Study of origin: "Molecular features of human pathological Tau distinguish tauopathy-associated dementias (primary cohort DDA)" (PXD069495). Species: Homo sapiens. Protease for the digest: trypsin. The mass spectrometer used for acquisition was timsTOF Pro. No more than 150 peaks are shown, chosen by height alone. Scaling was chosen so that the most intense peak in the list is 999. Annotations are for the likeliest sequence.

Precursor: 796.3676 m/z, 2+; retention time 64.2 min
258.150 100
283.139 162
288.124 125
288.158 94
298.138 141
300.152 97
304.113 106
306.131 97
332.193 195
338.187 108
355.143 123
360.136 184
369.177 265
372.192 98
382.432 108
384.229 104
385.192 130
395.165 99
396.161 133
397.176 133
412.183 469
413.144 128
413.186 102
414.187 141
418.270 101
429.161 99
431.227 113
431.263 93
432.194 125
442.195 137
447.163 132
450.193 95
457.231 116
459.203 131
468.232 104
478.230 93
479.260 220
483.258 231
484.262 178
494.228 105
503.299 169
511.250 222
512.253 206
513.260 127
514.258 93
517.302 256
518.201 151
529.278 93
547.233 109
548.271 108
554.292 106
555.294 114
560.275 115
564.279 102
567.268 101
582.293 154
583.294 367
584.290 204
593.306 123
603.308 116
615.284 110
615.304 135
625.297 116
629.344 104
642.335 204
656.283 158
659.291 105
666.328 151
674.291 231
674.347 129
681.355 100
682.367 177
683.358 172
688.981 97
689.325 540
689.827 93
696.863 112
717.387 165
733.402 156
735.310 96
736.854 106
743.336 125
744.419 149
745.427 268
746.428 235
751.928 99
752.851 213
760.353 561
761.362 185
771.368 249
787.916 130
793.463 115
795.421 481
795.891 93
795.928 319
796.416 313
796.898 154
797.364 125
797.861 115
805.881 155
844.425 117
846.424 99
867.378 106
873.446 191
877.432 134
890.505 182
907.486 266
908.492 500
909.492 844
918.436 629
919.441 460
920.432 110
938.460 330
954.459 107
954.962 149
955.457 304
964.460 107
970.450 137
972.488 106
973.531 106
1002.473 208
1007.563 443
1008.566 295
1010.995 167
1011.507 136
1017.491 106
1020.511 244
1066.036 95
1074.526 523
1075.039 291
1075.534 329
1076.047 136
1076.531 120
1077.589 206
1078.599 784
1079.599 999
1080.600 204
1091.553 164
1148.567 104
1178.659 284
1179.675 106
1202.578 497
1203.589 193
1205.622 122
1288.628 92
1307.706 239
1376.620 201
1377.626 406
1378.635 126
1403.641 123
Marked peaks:
332.193  y3
479.260  y4
642.335  y5
771.368  y6
918.436  y7
1017.491  y8
1074.526  y9
1202.578  y11
1376.620  y12
752.851  y13²⁺
447.163  b4
518.201  b5
674.291  b7
625.297  y5-NH3
564.279  y10-H2O²⁺
429.161  b4-H2O
656.283  b7-H2O
919.441  y7+i
1075.534  y9+i
1076.531  y9+2i
1203.589  y11+i
Candidate: SQC(pam)GAGVFEYFNAK
Confidence: 99%
Molecular formula: C71H102N18O22S | Cleavages seen: 11 of 13 | Species: Homo sapiens | Observed mass: 1590.721 Da